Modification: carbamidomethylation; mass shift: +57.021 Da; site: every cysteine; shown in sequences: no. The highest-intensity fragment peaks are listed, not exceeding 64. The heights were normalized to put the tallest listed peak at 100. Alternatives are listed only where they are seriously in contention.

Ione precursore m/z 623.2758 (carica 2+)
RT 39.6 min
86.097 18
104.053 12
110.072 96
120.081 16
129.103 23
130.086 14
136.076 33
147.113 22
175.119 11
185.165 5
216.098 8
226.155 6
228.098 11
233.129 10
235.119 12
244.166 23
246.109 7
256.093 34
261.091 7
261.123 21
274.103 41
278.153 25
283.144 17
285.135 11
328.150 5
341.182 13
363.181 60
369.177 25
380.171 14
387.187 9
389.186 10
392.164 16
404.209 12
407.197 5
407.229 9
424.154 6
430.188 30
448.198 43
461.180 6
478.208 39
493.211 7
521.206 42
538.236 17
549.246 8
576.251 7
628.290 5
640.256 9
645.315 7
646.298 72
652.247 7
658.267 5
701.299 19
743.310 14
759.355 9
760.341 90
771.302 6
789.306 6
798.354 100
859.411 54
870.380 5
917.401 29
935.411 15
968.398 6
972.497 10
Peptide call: YFHPYMEMK
Probability: 99%
PTMs: none
Chemical formula: C59H80N12O14S2
Theoretical neutral mass: 1244.5358 Da
Intensity explained: 49%
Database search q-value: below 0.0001
Precursor neutral mass: 1244.537 Da
Stretches of unproven order: Y1-F2
Annotation:
| m/z | ion |
|---|---|
| 798.354 | y6 |
| 110.072 | Imm-H |
| 448.198 | b3 |
| 521.206 | y4-NH3 |
| 136.076 | Imm-Y |
| 430.188 | b3-H2O |
| 917.401 | y7-H2O |
| 278.153 | y2 |
| 129.103 | y1-H2O |
| 147.113 | y1 |
| 261.123 | y2-NH3 |
| 701.299 | y5 |
| 538.236 | y4 |
| 283.144 | a2 |
| 120.081 | Imm-F |
| 392.164 | int PYM |
| 935.411 | y7 |
| 130.086 | y1-NH3 |
| 104.053 | Imm-M |
| 235.119 | int HP |
| 285.135 | int FH |
| 389.186 | y3-H2O |
| 261.091 | int ME |
| 652.247 | int PYMEM |
| 424.154 | int YME |
| 968.398 | b7 |
| 407.197 | y3 |
Probably mixed in: DGTLVNPANGMR [z=2] - y1 175.119, b3 274.103, y3 363.181, b4 387.187, y6 645.315, y7 759.355

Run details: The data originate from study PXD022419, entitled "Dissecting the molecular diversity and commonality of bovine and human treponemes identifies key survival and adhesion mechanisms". Experimental condition: organism: Treponema phagedenis; material: cell pellet. Digest: trypsin. Acquisition instrument: Q Exactive.